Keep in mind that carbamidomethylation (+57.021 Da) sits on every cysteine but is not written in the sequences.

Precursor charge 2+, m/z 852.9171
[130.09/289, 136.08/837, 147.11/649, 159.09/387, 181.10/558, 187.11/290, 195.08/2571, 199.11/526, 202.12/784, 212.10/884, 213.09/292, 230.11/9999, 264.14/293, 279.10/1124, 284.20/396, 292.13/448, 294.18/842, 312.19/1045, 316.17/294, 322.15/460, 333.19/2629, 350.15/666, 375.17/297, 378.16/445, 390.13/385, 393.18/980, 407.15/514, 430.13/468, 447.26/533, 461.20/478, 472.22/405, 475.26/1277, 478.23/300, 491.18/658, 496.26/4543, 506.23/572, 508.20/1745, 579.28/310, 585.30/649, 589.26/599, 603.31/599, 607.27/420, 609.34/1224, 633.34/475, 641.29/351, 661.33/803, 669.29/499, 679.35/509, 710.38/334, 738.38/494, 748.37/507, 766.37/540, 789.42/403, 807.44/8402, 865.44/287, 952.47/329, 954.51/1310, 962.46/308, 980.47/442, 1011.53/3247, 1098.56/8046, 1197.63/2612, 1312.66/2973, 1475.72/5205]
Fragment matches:
230.11 → b2
807.44 → y6
1098.56 → y9
1475.72 → y12
496.26 → y3
1011.53 → y8
1312.66 → y11
333.19 → y2
1197.63 → y10
508.20 → b4
954.51 → y7
475.26 → internal PTIY
609.34 → y4
279.10 → internal YD
312.19 → internal PTI
393.18 → b3
212.10 → b2-H2O
294.18 → internal PTI-H2O
136.08 → immonium Y
661.33 → internal PTIYW
202.12 → a2
350.15 → internal YW
491.18 → b4-NH3
147.11 → y1
589.26 → b5-H2O
506.23 → internal QYDV
181.10 → internal PT-H2O
199.11 → internal PT
407.15 → internal QYD
322.15 → internal YW-CO
292.13 → internal QY
378.16 → internal YDV
607.27 → b5
789.42 → y6-H2O
159.09 → immonium W
710.38 → y5
579.28 → a5
375.17 → b3-H2O
316.17 → y2-NH3
264.14 → internal QY-CO
213.09 → b2-NH3
187.11 → internal VS
130.09 → y1-NH3
Match: TQYDVSGFPTIYWK
Chance of being right: 99%
Modifications: none; Formula: C82H113N17O23; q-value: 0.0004; Species: Trichoplusia ni; Stretches of unproven order: T1-Q2

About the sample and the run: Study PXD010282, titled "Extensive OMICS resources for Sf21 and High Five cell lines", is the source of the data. Species listed for the study: Spodoptera frugiperda and Trichoplusia ni. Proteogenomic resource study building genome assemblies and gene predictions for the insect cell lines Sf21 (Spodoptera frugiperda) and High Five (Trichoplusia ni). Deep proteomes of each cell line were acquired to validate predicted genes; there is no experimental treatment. Sample conditions: strain: High Five; material: cells; extract: tryptic peptides, high pH reversed-phase prefractionated; method: MaxQuant Andromeda peak list, HCD FTMS. Protein digestion was performed with trypsin. Fragments with a clear isotope pattern were recalculated as singly charged ions.